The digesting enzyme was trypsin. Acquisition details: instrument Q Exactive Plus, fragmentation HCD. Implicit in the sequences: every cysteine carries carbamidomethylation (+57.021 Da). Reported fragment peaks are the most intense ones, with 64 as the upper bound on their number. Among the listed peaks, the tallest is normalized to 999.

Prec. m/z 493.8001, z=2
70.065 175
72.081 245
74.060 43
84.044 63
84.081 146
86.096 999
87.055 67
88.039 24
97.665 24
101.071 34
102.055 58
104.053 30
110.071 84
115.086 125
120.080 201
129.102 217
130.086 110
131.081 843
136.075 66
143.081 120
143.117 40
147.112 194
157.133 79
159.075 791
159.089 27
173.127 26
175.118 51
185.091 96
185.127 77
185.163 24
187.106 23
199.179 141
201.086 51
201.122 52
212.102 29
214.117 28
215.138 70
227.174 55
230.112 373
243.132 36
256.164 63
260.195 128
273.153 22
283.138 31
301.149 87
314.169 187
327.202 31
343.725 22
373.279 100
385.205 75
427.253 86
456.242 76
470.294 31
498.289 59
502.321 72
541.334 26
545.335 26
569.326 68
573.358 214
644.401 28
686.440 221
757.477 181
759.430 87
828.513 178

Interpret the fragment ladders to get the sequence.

Precursor neutral mass is 985.586 Da (m/z 493.8001, charge state 2+).

y series (read from the C-terminus; start 19.018, water plus a proton):
y1 147.112: +128.094 = K
y2 260.195: +113.083 = L/I
y3 373.279: +113.084 = L/I
y4 502.321: +129.042 = E
y5 573.358: +71.037 = A
y6 686.440: +113.082 = L/I
y7 757.477: +71.037 = A
y8 828.513: +71.036 = A
From: last y ion; to: whole peptide (MH+); difference: 158.08 = a mass that would fit A + S, or G + T

b-ion ladder, read starting at the N-terminus, from a single proton (1.007):
b2 159.075: +158.068 = a mass that would fit A + S, or G + T
b3 230.112: +71.037 = A
b4 301.149: +71.037 = A

Putting the steps together: <gap 158.068>AALAELLK. This is not a full sequence. Any L could be I.

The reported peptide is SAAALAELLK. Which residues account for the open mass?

SA accounts for the 158.068 gap (calc. 158.069).
Total: 985.581 Da calculated, 985.586 Da from the precursor.

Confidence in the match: probable
Peak identities: 84.04 imm(E-H2O), 84.08 imm(K-NH3), 86.10 imm(L/I), 102.06 imm(E), 115.09 internal-AA-CO, 129.10 y1-H2O, 130.09 y1-NH3, 131.08 a2, 143.08 internal-AA, 147.11 y1, 157.13 internal-AL-CO, 159.08 b2, 185.13 internal-AL, 199.18 internal-LL-CO, 201.09 internal-AE, 212.10 b3-H2O, 214.12 internal-AAA, 215.14 internal-EL-CO, 227.17 internal-LL, 230.11 b3, 243.13 internal-EL, 256.16 internal-AAL, 260.20 y2, 273.15 a4, 283.14 b4-H2O, 301.15 b4, 314.17 internal-LAE, 327.20 internal-AAAL, 343.73 y6^2, 373.28 y3, 385.21 internal-ALAE, 427.25 internal-LAEL, 502.32 y4, 573.36 y5, 686.44 y6, 757.48 y7, 828.51 y8